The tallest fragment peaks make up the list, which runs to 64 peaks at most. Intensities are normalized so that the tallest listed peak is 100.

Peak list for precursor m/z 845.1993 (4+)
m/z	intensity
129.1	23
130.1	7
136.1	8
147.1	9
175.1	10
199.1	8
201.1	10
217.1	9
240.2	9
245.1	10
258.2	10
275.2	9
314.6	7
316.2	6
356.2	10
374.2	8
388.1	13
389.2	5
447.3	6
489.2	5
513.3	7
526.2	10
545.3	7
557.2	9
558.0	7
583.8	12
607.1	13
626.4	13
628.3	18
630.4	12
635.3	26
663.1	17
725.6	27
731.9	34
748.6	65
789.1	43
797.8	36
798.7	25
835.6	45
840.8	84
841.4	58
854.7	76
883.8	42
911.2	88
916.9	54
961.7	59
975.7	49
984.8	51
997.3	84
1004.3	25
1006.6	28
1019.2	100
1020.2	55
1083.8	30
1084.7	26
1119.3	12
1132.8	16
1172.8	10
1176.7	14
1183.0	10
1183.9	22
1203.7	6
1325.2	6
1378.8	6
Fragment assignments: no ion series assigned
Assignment: unidentified
Observed mass: 3376.768 Da

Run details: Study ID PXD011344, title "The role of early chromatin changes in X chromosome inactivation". This one is from Mus musculus. Experimental condition: strain: TX1072 female embryonic stem cell line or derived clone; material: embryonic stem cell nuclear extract; extract: anti-FLAG immunoprecipitation, on-bead digest. Enzyme: trypsin. The instrument in this experiment was Orbitrap Fusion; ions were fragmented by HCD. Fragments were measured at unit resolution, so match them within 0.5 m/z.